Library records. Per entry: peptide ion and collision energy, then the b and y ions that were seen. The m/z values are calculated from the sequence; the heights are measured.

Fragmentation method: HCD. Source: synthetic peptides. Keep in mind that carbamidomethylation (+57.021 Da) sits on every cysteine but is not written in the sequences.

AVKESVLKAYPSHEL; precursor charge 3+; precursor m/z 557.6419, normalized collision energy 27
[132.102,3.1] y1
[171.113,32.3] b2
[258.145,1.5] b5++
[261.145,9.2] y2
[291.648,4.6] y5++
[299.208,3.1] b3
[373.179,3.1] y6++
[398.203,12.3] y3
[428.250,10.8] b4
[463.787,20.0] b9++
[472.745,15.4] y8++
[485.235,4.6] y4
[515.282,4.6] b5
[529.287,6.2] y9++
[545.319,16.9] b10++
[578.822,1.5] y10++
[582.288,81.5] y5
[614.351,16.9] b6
[622.338,13.8] y11++
[637.361,12.3] b12++
[686.859,33.8] y12++
[705.891,20.0] b13++
[727.435,20.0] b7
[745.352,27.7] y6
[750.906,100.0] y13++
[770.412,3.1] b14++
[800.441,3.1] y14++
[816.389,30.8] y7
[855.530,4.6] b8
[926.567,3.1] b9
[944.484,9.2] y8
[1057.568,1.5] y9
[1089.630,1.5] b10

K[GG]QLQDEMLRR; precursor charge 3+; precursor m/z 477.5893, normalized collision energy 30
[175.119,7.0] y1
[288.176,6.0] y4++
[352.697,28.0] y5++
[371.204,3.0] b2
[410.211,6.0] y6++
[474.240,16.0] y7++
[484.288,2.0] b3
[530.782,100.0] y8++
[594.811,47.0] y9++
[704.387,2.0] y5
[727.373,2.0] b5

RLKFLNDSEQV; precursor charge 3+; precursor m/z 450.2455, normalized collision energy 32
[118.086,100.0] y1
[246.145,11.8] y2
[270.192,21.2] b2
[386.745,38.8] b6++
[398.287,30.6] b3
[444.259,82.4] b7++
[487.775,68.2] b8++
[545.356,24.7] b4
[552.296,52.9] b9++
[616.325,7.1] b10++
[658.440,32.9] b5
[772.483,45.9] b6
[887.510,47.1] b7
[974.542,15.3] b8
[1103.584,21.2] b9

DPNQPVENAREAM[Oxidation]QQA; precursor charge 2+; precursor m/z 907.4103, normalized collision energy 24
[213.087,7.0] b2
[218.114,8.0] y2
[327.130,13.0] b3
[346.172,12.0] y3
[455.188,100.0] b4
[493.208,9.0] y4
[552.241,5.0] b5
[564.245,3.0] y5
[651.310,13.0] b6
[680.320,19.0] y12++
[693.287,2.0] y6
[734.828,5.0] b13++
[744.349,18.0] y13++
[780.352,9.0] b7
[798.857,20.0] b14++
[801.370,15.0] y14++
[849.388,13.0] y7
[849.897,19.0] y15++
[862.886,54.0] b15++
[894.395,4.0] b8
[920.425,9.0] y8
[965.432,5.0] b9
[1034.468,15.0] y9
[1121.533,4.0] b10
[1163.511,17.0] y10
[1250.576,3.0] b11
[1262.579,4.0] y11
[1321.613,5.0] b12
[1359.632,71.0] y12
[1468.649,4.0] b13
[1487.691,1.0] y13
[1596.707,1.0] b14

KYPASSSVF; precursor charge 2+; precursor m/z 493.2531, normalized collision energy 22
[166.086,86.0] y1
[265.155,9.0] y2
[292.166,7.0] b2
[361.179,5.0] b7++
[410.714,5.0] b8++
[439.219,1.0] y4
[460.255,3.0] b4
[526.251,1.0] y5
[547.287,3.0] b5
[634.320,3.0] b6
[694.341,10.0] y7
[721.352,38.0] b7
[820.420,100.0] b8

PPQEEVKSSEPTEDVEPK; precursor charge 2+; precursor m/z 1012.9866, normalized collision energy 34
[147.113,12.0] y1
[195.113,2.0] b2
[244.166,100.0] y2
[323.171,9.0] b3
[373.208,7.0] y3
[452.214,13.0] b4
[472.277,14.0] y4
[556.267,3.0] b10++
[581.257,25.0] b5
[587.304,7.0] y5
[604.793,1.0] b11++
[655.317,2.0] b12++
[680.325,25.0] b6
[716.346,3.0] y6
[719.838,9.0] b13++
[777.352,32.0] b14++
[808.420,19.0] b7
[826.886,7.0] b15++
[891.407,16.0] b16++
[895.452,4.0] b8
[914.447,17.0] y8
[915.934,2.0] y16++
[939.934,1.0] b17++
[964.460,17.0] y17++
[982.484,4.0] b9
[1043.489,3.0] y9
[1111.527,24.0] b10
[1130.521,6.0] y10
[1217.553,13.0] y11
[1309.627,1.0] b12
[1345.648,10.0] y12
[1438.670,3.0] b13
[1444.717,5.0] y13
[1553.697,8.0] b14
[1573.759,2.0] y14
[1652.765,3.0] b15
[1702.802,2.0] y15
[1781.808,10.0] b16

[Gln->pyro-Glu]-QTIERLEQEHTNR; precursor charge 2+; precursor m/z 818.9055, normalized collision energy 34
[175.119,91.0] y1
[289.162,16.0] y2
[326.171,20.0] b3
[390.210,19.0] y3
[455.214,21.0] b4
[527.268,100.0] y4
[591.802,72.0] y9++
[611.315,25.0] b5
[624.304,31.0] b10++
[656.311,34.0] y5
[674.828,27.0] b11++
[731.850,24.0] b12++
[784.370,45.0] y6
[853.441,39.0] b7
[913.412,38.0] y7
[981.500,22.0] b8
[1026.496,55.0] y8
[1110.543,74.0] b9
[1247.601,23.0] b10
[1462.692,30.0] b12

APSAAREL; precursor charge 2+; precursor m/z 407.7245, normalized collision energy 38
[132.102,6.0] y1
[169.097,7.0] b2
[256.129,3.0] b3
[261.145,1.0] y2
[372.206,3.0] y7++
[417.246,3.0] y3
[488.283,12.0] y4
[559.320,26.0] y5
[646.352,100.0] y6
[743.405,9.0] y7

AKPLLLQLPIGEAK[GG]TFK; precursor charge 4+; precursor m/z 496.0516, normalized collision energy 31
[147.113,7.0] y1
[200.139,11.0] b2
[294.181,5.0] y2
[318.726,4.0] b6++
[354.706,2.0] y5++
[368.873,5.0] y9+++
[382.755,6.0] b7++
[395.229,8.0] y3
[410.276,5.0] b4
[447.738,2.0] y7++
[504.280,5.0] y8++
[523.360,31.0] b5
[552.806,100.0] y9++
[609.348,21.0] y10++
[636.444,12.0] b6
[637.367,6.0] y4
[708.404,16.0] y5
[764.503,26.0] b7
[837.446,8.0] y6
[877.587,4.0] b8
[894.468,75.0] y7
[1007.552,19.0] y8
[1104.605,22.0] y9

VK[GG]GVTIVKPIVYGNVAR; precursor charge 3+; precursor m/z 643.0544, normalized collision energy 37
[175.119,20.0] y1
[246.156,2.0] y2
[342.214,6.0] b2
[399.235,9.0] b3
[459.267,2.0] y4
[470.303,5.0] b8++
[494.782,4.0] y9++
[498.303,5.0] b4
[516.289,15.0] y5
[558.830,3.0] y10++
[599.351,4.0] b5
[679.352,33.0] y6
[712.435,11.0] b6
[778.421,40.0] y7
[793.475,3.0] y15++
[811.504,3.0] b7
[891.505,16.0] y8
[988.557,100.0] y9
[1116.652,18.0] y10
[1215.721,10.0] y11

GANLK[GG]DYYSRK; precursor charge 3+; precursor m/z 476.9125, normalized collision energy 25
[129.066,16.0] b2
[147.113,15.0] y1
[243.109,11.0] b3
[277.158,4.0] y4++
[356.193,3.0] b4
[358.690,15.0] y5++
[390.246,11.0] y3
[416.203,5.0] y6++
[537.272,37.0] y7++
[553.309,12.0] y4
[593.814,38.0] y8++
[598.331,3.0] b5
[650.836,100.0] y9++
[686.354,4.0] y10++
[713.358,5.0] b6
[716.373,6.0] y5
[831.400,11.0] y6
[876.421,2.0] b7
[1073.537,2.0] y7

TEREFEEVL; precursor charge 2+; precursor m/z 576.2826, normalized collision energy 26
[132.102,16.0] y1
[231.098,1.0] b2
[231.170,12.0] y2
[387.199,2.0] b3
[396.680,5.0] b6++
[461.201,23.0] b7++
[510.735,5.0] b8++
[516.241,2.0] b4
[663.310,5.0] b5
[792.352,15.0] b6
[921.395,100.0] b7
[1020.463,35.0] b8

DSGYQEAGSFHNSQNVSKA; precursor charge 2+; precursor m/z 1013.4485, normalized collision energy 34
[203.066,15.2] b2
[218.150,73.9] y2
[260.088,34.8] b3
[305.182,100.0] y3
[404.250,22.8] y4
[423.151,50.0] b4
[518.293,25.0] y5
[551.210,26.1] b5
[638.307,5.4] y12++
[646.352,10.9] y6
[673.826,5.4] y13++
[680.252,22.8] b6
[733.384,27.2] y7
[738.347,6.5] y14++
[751.289,10.9] b7
[802.377,6.5] y15++
[808.311,5.4] b8
[811.827,3.3] b15++
[847.427,40.2] y8
[861.361,5.4] b16++
[883.908,7.6] y16++
[895.343,2.2] b9
[912.419,8.7] y17++
[955.935,9.8] y18++
[984.486,39.1] y9
[1131.554,18.5] y10
[1179.470,10.9] b11
[1218.586,13.0] y11
[1275.608,39.1] y12
[1293.513,7.6] b12
[1346.645,27.2] y13
[1380.545,2.2] b13
[1475.687,8.7] y14

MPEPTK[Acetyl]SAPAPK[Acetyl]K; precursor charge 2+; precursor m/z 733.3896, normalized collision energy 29
[147.113,11.0] y1
[229.101,12.0] b2
[317.218,8.0] y2
[358.143,54.0] b3
[414.271,92.0] y3
[485.308,6.0] y4
[506.295,2.0] y9++
[554.822,100.0] y10++
[582.361,52.0] y5
[619.343,3.0] y11++
[653.398,14.0] y6
[667.869,57.0] y12++
[726.349,9.0] b6
[740.430,30.0] y7
[813.381,3.0] b7
[884.418,14.0] b8
[910.536,12.0] y8
[1052.508,30.0] b10
[1108.636,80.0] y10
[1237.679,22.0] y11
[1334.731,7.0] y12